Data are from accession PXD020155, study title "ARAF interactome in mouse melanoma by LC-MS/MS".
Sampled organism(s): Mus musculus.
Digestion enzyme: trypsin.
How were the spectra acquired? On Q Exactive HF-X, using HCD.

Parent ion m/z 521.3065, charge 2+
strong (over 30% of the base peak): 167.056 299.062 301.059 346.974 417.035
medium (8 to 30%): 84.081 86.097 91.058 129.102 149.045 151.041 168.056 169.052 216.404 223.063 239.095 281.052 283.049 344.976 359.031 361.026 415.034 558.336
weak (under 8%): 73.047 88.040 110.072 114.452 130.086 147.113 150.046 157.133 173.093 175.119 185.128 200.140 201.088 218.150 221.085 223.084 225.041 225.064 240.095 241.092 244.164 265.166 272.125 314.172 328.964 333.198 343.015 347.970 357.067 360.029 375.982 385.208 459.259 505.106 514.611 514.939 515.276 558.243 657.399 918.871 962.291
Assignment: IAEAVPGRTK - 90%
Formula: C45H80N14O14
Bond coverage: 5 of 9
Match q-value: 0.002
Protein match: DnaJ homolog subfamily C member 2 (Dnajc2, P54103)
Position in protein: 580-589
Organism: Mus musculus
Measured neutral mass: 1040.598 Da
Residues the ladder does not order: I1-A2, P6-T9
Peak annotations: imm. K-NH3 84.081, imm. L/I 86.097, y1-H2O 129.102, y1-NH3 130.086, y1 147.113, a2 157.133, b2 185.128, b3 314.172, b4 385.208, y5 558.336, y6 657.399